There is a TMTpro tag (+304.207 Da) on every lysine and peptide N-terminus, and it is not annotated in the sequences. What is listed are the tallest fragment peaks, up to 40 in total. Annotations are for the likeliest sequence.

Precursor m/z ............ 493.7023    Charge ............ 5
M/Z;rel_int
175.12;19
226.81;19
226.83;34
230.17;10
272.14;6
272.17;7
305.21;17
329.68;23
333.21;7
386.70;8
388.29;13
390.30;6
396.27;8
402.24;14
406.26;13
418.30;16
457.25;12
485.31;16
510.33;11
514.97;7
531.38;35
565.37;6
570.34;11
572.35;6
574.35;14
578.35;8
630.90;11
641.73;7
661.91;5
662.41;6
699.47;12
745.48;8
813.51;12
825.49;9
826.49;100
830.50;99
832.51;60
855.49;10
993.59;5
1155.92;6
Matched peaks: 175.12: y1, 272.17: b2²⁺, 305.21: cleaved tag, 329.68: b3²⁺, 386.70: b4²⁺, 396.27: y4²⁺, 402.24: b5³⁺, 406.26: b1, 510.33: y6²⁺, 574.35: y7²⁺, 630.90: y8²⁺
Best match: THDNKLQVEAIKR
Reliability: firm, 99%
Other possibilities: none
Formula: C90[13C]21H189N25[15N]6O30; Explained intensity: 21%; Backbone bonds with an ion: 9 of 12

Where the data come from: Digestion enzyme: trypsin. The mass spectrometer was Orbitrap Fusion Lumos.